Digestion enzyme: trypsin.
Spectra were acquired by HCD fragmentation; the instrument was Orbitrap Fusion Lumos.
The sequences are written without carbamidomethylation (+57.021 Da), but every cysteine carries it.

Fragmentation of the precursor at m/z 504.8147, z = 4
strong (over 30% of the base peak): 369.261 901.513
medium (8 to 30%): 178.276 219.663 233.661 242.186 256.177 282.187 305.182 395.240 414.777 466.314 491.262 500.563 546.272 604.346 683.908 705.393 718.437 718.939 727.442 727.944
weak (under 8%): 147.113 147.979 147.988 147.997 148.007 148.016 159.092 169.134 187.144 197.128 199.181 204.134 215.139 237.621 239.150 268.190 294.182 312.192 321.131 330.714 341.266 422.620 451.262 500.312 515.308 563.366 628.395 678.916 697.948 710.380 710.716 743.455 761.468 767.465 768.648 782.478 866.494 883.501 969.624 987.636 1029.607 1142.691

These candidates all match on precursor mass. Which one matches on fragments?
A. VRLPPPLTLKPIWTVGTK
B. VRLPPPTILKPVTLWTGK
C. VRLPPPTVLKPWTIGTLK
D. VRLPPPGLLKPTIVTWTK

Final answer: B, VRLPPPTILKPVTLWTGK. Matches among the b and y ions: 17 for A, 23 for B, 13 for C and 10 for D.

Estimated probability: 99%
Ions assigned: y1 = 147.11, y2 = 204.13, y3 = 305.18, y4 = 491.26, y5 = 604.35, y6 = 705.39, y8 = 901.51, y8^2 = 451.26, y9 = 1029.61, y9^2 = 515.31, y10 = 1142.69, y11^2 = 628.40, y12^2 = 678.92, y13^2 = 727.44, b2 = 256.18, b3 = 369.26, b4 = 466.31, b4^2 = 233.66, b5 = 563.37, b5^2 = 282.19, b6^2 = 330.71, b7 = 761.47, b9 = 987.64, y4-NH3^2 = 237.62, y8-H2O = 883.50, y13-H2O^2 = 718.44, b2-NH3 = 239.15, b7-H2O = 743.46, b9-H2O = 969.62, b13-H2O^2 = 697.95, a3 = 341.27, precursor-H2O^4 = 500.31, precursor-NH3^4 = 500.56, internal PV-CO = 169.13, internal TI-CO = 187.14, internal PV = 197.13, internal TI = 215.14, internal LK = 242.19, internal PTI-H2O = 294.18, internal PTI = 312.19, immonium W = 159.09, y13-H2O^2+i = 718.94, y13^2+i = 727.94